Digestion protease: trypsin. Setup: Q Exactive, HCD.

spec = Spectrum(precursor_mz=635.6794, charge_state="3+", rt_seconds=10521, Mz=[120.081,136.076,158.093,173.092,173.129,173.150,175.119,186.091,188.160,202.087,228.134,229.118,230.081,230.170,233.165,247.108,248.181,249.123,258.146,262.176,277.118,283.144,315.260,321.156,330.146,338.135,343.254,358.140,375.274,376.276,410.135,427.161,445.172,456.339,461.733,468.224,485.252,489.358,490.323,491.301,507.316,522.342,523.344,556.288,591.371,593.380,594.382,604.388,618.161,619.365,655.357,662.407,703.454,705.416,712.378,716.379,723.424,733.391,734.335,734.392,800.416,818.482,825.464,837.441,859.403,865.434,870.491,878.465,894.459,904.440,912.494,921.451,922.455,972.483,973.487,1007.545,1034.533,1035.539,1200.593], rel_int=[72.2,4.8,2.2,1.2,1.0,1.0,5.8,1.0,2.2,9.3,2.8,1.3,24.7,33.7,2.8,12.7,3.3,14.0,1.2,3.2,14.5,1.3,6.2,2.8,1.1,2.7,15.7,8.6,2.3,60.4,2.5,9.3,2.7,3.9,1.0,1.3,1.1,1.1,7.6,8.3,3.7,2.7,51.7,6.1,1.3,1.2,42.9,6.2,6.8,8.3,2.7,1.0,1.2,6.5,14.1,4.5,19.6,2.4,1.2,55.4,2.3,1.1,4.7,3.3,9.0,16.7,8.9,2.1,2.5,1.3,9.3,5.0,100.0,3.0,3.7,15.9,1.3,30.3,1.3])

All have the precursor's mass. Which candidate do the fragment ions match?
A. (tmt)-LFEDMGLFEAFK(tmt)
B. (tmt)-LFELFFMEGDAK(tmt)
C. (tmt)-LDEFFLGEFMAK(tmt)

(tmt)-LFEDMGLFEAFK(tmt), listed as A. b and y ions matched in the spectrum: 13 for A, 4 for B and 3 for C.

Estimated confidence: 0.99
Marked peaks: 922.455 = b(6) | 120.081 = F immonium | 376.276 = y(1) | 734.392 = b(4) | 523.344 = y(2) | 594.382 = y(3) | 230.170 = intact tag | 1035.539 = b(7) | 723.424 = y(4) | 865.434 = b(5) | 1007.545 = a(7) | 343.254 = b(1) | 277.118 = internal-FE | 249.123 = internal-FE-CO | 870.491 = y(5) | 619.365 = b(3) | 490.323 = b(2) | 705.416 = y(4)-H2O | 315.260 = a(1) | 716.379 = b(4)-H2O | 837.441 = a(5) | 262.176 = y(2)++ | 894.459 = a(6) | 591.371 = a(3) | 904.440 = b(6)-H2O